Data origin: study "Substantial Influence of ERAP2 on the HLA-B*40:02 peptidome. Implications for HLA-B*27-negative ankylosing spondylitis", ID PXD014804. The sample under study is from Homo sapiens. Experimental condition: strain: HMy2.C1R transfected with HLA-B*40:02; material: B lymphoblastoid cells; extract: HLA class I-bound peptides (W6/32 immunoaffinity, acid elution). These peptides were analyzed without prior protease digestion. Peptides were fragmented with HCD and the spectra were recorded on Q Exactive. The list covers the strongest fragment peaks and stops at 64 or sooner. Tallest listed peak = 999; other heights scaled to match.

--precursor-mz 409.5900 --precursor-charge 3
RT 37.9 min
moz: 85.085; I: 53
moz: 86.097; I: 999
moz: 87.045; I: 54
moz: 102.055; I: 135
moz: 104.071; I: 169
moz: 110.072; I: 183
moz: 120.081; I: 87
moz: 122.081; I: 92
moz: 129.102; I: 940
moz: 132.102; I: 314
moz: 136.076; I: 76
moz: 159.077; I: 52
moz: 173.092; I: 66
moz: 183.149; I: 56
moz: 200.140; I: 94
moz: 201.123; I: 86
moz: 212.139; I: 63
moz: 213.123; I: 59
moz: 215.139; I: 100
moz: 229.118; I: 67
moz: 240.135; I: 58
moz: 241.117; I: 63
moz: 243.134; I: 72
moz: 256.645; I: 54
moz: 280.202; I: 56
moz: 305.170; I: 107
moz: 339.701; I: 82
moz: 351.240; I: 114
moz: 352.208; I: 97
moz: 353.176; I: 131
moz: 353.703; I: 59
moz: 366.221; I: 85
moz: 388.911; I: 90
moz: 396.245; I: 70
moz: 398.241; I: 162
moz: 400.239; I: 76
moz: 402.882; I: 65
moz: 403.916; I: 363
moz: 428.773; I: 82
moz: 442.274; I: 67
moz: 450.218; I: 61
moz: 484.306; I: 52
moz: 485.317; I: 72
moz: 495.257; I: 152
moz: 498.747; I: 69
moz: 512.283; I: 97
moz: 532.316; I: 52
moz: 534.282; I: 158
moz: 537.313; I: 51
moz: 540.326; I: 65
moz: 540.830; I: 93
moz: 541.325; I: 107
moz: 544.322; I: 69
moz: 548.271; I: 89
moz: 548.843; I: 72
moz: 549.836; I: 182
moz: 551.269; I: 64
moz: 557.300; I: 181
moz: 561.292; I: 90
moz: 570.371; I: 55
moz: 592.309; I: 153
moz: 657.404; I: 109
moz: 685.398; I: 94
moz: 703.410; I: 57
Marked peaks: {"132.102": "y1 +L", "544.322": "y4 +RQQ", "657.404": "y5 +L", "428.773": "y7^2 +AK", "485.317": "y8^2 +I", "549.836": "y9^2 +E", "484.306": "b8^2", "243.134": "y2-NH3", "540.830": "y9-H2O^2", "541.325": "y9-NH3^2", "240.135": "b2-H2O", "241.117": "b2-NH3", "213.123": "b4-NH3^2", "403.916": "p-NH3^3", "86.097": "Imm-L/I", "102.055": "Imm-E"}
Proposed peptides:
* KEIAKLRQQL [95%]
Modifications: none
Elemental formula: C54H99N17O15
Theoretical neutral mass: 1225.7507 Da
Precursor error: -2.0 ppm
Explained intensity: 36%
Backbone bonds with an ion: 7 of 9
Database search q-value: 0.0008
From protein: Protein FAM117B (FAM117B, Q6P1L5)
Measured neutral mass: 1225.748 Da
Order taken from the database: A4-K5, R7-Q8